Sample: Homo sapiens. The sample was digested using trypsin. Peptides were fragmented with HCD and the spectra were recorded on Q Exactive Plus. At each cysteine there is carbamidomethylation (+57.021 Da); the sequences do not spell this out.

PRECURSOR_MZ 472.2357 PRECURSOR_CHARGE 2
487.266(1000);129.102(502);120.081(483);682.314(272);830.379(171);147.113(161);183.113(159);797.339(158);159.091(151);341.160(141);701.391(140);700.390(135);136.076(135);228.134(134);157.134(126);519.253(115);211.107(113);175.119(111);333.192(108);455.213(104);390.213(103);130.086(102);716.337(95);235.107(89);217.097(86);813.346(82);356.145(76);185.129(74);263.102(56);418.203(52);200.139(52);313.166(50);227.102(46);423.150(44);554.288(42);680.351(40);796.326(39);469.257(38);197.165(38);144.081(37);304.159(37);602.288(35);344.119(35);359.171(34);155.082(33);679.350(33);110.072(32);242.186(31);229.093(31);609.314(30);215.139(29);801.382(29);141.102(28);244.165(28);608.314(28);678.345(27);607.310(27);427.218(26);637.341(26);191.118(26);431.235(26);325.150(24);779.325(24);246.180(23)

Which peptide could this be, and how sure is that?
LNNDPGWK (prob. 99%)

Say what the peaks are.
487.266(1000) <y4>;129.102(502) <y1-H2O>;120.081(483) <?>;682.314(272) <?>;830.379(171) <y7>;147.113(161) <y1>;183.113(159) <?>;797.339(158) <?>;159.091(151) <imm(W)>;341.160(141) <internal PGW>;701.391(140) <?>;700.390(135) <?>;136.076(135) <?>;228.134(134) <b2>;157.134(126) <?>;519.253(115) <?>;211.107(113) <b2-NH3>;175.119(111) <?>;333.192(108) <y2>;455.213(104) <?>;390.213(103) <y3>;130.086(102) <y1-NH3>;716.337(95) <y6>;235.107(89) <?>;217.097(86) <?>;813.346(82) <y7-NH3>;356.145(76) <?>;185.129(74) <?>;263.102(56) <?>;418.203(52) <?>;200.139(52) <a2>;313.166(50) <?>;227.102(46) <?>;423.150(44) <?>;554.288(42) <?>;680.351(40) <?>;796.326(39) <?>;469.257(38) <y4-H2O>;197.165(38) <?>;144.081(37) <?>;304.159(37) <?>;602.288(35) <y5>;344.119(35) <internal NND>;359.171(34) <?>;155.082(33) <?>;679.350(33) <?>;110.072(32) <?>;242.186(31) <?>;229.093(31) <?>;609.314(30) <?>;215.139(29) <?>;801.382(29) <?>;141.102(28) <?>;244.165(28) <?>;608.314(28) <?>;678.345(27) <?>;607.310(27) <?>;427.218(26) <?>;637.341(26) <?>;191.118(26) <?>;431.235(26) <?>;325.150(24) <b3-NH3>;779.325(24) <?>;246.180(23) <?>

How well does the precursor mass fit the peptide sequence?
We calculate m/z 472.2352, so the error is +1.0 ppm.

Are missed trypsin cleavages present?
No missed sites.

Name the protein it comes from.
5'-3' exoribonuclease 2 (XRN2, Q9H0D6), residues 182 to 189.

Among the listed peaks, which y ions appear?
y1, y2, y3, y4, y5, y6 and y7.